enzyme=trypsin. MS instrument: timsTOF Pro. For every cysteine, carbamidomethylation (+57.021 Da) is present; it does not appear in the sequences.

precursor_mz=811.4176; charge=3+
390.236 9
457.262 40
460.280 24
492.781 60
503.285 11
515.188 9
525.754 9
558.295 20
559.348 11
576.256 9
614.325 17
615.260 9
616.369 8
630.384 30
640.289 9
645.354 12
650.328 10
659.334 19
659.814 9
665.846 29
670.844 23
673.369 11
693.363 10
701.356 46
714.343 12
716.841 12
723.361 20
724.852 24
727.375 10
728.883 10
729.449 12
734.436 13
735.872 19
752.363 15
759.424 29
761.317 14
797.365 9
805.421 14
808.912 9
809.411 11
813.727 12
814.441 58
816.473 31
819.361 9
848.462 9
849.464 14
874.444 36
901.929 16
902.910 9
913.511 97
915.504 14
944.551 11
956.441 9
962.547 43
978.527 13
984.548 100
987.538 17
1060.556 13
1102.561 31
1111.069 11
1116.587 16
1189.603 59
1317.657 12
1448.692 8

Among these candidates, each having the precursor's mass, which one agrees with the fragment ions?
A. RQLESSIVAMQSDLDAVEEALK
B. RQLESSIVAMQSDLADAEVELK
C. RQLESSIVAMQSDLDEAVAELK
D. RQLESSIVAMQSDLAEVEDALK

It's C: RQLESSIVAMQSDLDEAVAELK.

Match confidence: 0.99
Explained peaks: b8(2+) = 457.262 | y4 = 460.280 | b9(2+) = 492.781 | b10(2+) = 558.295 | y5 = 559.348 | b5 = 614.325 | y6 = 630.384 | y12-H2O(2+) = 650.328 | y12(2+) = 659.334 | b12(2+) = 665.846 | b6 = 701.356 | b13-H2O(2+) = 714.343 | b13(2+) = 723.361 | y13(2+) = 724.852 | y7 = 759.424 | parent-H2O(3+) = 805.421 | b7 = 814.441 | y8 = 874.444 | b16(2+) = 901.929 | b8 = 913.511 | b9 = 984.548 | y9 = 987.538 | y10 = 1102.561 | y11 = 1189.603 | y12 = 1317.657 | y13 = 1448.692